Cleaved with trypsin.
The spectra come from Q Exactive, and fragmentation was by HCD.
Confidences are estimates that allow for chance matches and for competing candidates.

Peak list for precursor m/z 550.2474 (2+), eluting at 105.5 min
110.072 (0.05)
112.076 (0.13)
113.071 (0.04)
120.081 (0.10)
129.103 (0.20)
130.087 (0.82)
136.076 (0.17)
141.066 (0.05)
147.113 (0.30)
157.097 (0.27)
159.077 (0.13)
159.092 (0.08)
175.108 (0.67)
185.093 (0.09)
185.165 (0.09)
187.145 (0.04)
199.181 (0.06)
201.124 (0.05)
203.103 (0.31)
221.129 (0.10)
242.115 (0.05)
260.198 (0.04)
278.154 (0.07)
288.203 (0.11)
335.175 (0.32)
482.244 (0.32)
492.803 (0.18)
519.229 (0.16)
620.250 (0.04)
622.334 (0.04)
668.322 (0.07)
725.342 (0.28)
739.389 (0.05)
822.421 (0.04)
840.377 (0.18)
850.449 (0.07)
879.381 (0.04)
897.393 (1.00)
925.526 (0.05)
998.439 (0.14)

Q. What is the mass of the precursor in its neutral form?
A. 1098.480 Da, obtained as 2 × (m/z − 1.00728).

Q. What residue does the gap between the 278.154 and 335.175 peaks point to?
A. The spacing of 57.021 matches glycine (G), whose residue mass is 57.021.

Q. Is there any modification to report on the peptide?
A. No, none to report.

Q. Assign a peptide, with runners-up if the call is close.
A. TTGDGWFGMK (99%)

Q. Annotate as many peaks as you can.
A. 120.081: immonium F | 129.103: y1-18 | 130.087: y1-17 | 141.066: int(TG-18) | 147.113: y1 | 159.077: int(TG) | 159.092: immonium W | 175.108: a2 | 185.093: b2-18 | 203.103: b2 | 242.115: b3-18 | 278.154: y2 | 335.175: y3 | 482.244: y4 | 668.322: y5 | 725.342: y6 | 840.377: y7 | 879.381: y8-18 | 897.393: y8 | 998.439: y9

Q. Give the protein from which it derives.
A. Deoxynucleotidyltransferase terminal interacting protein 2 (DNTTIP2, A0A8V0ZY18, Gallus gallus), residues 682 to 691.

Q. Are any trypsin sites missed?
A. No site was missed.

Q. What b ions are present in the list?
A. b2.